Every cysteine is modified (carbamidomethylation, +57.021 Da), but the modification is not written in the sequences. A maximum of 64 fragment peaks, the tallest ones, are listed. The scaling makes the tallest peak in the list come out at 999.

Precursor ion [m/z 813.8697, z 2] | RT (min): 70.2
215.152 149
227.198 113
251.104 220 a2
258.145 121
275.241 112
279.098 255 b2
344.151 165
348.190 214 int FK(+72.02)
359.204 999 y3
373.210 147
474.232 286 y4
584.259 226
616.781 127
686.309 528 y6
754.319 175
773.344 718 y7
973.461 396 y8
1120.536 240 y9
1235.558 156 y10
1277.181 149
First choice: YDLDFK(+72.02)SPDDPSR, 75%
Observed mass: 1625.725 Da

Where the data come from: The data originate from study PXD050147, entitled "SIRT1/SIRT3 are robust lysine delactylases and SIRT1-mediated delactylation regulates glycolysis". Taxon: Homo sapiens. Experimental condition: strain: HepG2; material: cells; health: hepatoblastoma; genotype: SIRT1 knockout; extract: lysine lactylation peptide enrichment (pan anti-Kla). Peptides were generated by digestion with trypsin. The spectra come from Q Exactive HF, and fragmentation was by HCD.